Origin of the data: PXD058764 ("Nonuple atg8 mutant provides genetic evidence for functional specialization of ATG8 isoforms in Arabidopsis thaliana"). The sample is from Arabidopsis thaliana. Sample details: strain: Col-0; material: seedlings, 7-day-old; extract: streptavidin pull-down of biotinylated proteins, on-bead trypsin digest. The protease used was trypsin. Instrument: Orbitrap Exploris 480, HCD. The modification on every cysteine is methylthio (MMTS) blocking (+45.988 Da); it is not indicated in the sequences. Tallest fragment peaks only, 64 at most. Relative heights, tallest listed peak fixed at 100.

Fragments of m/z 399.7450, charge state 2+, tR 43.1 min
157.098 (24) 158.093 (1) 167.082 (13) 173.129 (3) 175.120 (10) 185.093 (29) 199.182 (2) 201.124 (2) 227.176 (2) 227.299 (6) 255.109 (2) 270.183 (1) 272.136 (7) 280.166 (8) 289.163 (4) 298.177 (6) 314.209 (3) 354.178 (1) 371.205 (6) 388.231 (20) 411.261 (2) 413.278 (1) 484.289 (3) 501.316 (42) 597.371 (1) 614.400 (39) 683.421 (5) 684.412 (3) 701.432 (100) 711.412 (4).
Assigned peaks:
y1+ +R	175.120
y2+ +N	289.163
y3+ +V	388.231
y4+ +I	501.316
y5+ +I	614.400
y6+ +S	701.432
b2+ +PS	185.093
b3+ +I	298.177
b4+ +I	411.261
y1-NH3+	158.093
y2-NH3+	272.136
y3-NH3+	371.205
y4-NH3+	484.289
y5-NH3+	597.371
y6-H2O+	683.421
y6-NH3+	684.412
b2-H2O+	167.082
b3-H2O+	280.166
a2+	157.098
a3+	270.183
int. SI-CO	173.129
int. II-CO	199.182
int. SI	201.124
int. II	227.176
int. SII	314.209
int. SIIV	413.278
Call: PSIIVNR (likely, 70%); PSILVNR (long shot, 25%)
Precursor neutral mass: 797.475 Da